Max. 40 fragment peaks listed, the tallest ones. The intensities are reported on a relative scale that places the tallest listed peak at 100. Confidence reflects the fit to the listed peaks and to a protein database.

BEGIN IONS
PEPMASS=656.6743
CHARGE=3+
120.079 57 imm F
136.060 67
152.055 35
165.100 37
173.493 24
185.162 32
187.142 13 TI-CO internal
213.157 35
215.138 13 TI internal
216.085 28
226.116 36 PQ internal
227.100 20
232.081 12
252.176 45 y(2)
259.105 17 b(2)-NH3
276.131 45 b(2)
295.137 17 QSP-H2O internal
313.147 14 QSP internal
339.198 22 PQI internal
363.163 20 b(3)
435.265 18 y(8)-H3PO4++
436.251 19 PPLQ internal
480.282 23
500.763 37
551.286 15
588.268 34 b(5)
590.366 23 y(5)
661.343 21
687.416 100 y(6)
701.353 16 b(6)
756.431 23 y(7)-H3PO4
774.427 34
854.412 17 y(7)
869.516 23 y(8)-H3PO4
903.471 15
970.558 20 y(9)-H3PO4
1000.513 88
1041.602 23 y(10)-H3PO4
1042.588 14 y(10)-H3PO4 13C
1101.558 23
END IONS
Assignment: FQSPQIQATIS[Phospho]PPLQPK[Label:13C(6)15N(2)]
Match probability: 99%
Modified residues: phosphorylation on S11 and a heavy SILAC label on K17 | Precursor error: +0.1 ppm | Share of listed intensity explained: 53% | Bonds covered: 8 of 16 | Protein match: ATP-dependent RNA helicase DHX29 (DHX29, Q7Z478) | Location: 190-206 | Species: Homo sapiens | Measured neutral mass: 1967.001 Da

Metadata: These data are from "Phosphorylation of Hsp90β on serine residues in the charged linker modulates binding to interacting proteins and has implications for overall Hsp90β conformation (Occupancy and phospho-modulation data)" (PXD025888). Biological source: Homo sapiens. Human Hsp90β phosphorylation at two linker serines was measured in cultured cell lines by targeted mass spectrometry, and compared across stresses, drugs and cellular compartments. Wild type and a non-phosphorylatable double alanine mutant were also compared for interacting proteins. Instrument of acquisition: Orbitrap Fusion.